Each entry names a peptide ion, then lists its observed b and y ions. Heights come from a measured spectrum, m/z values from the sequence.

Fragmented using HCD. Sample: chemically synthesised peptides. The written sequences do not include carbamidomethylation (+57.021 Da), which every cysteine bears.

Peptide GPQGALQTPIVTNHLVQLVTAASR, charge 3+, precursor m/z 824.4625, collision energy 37
155.081 47 b2
175.119 20 y1
262.151 10 y2
283.140 52 b3
333.188 14 y3
340.162 26 b4
404.225 17 y4
411.199 26 b5
505.273 45 y5
524.283 13 b6
597.851 13 y11++
604.341 38 y6
652.341 5 b7
654.873 5 y12++
705.397 11 y13++
707.875 2 b14++
717.425 35 y7
753.389 4 b8
754.931 13 y14++
764.418 2 b15++
811.473 4 y15++
845.484 71 y8
850.442 1 b9
859.999 41 y16++
910.523 16 y17++
944.552 100 y9
963.526 2 b10
974.552 3 y18++
1031.094 3 y19++
1057.636 55 y10
1062.594 1 b11
1066.613 1 y20++
1095.124 3 y21++
1105.618 1 b22++
1194.695 29 y11
1308.738 23 y12
1409.786 37 y13
1508.854 16 y14
1621.938 4 y15
1718.991 23 y16
1820.039 4 y17

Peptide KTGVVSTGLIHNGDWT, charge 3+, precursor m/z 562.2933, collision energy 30
120.066 74 y1
230.150 3 b2
306.145 7 y2
386.240 8 b4
485.308 10 b5
547.322 7 b11++
572.340 6 b6
604.343 9 b12++
632.854 4 b13++
650.320 2 y12++
673.388 3 b7
690.367 100 b14++
729.295 2 y6
730.409 7 b8
783.407 12 b15++
843.493 9 b9
956.578 10 b10
1012.485 3 y9
1093.636 3 b11

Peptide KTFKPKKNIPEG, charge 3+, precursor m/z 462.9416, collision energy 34
205.082 12 y2
230.150 5 b2
302.135 100 y3
377.218 6 b3
415.219 3 y4
429.782 2 b7++
441.756 7 y8++
486.803 7 b8++
505.313 13 b4
505.803 9 y9++
543.345 27 b9++
579.338 11 y10++
591.872 4 b10++
602.366 3 b5
629.861 31 y11++
656.393 3 b11++
657.357 3 y6
730.461 3 b6
785.452 2 y7
858.556 2 b7
882.504 21 y8
1010.599 3 y9

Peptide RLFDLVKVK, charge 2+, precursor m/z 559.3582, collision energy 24
147.113 46 y1
246.181 39 y2
374.276 10 y3
486.305 100 b8++
532.288 42 b4
586.429 31 y5
645.372 9 b5
744.440 49 b6
872.535 77 b7
971.604 30 b8

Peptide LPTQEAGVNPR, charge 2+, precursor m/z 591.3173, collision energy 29
175.119 4 y1
211.144 11 b2
272.172 7 y2
312.192 6 b3
386.215 8 y3
435.725 3 y8++
440.250 6 b4
485.283 2 y4
486.249 8 y9++
534.775 100 y10++
542.305 19 y5
569.293 12 b5
613.342 25 y6
640.330 4 b6
742.384 26 y7
870.443 16 y8
971.490 28 y9
1068.543 4 y10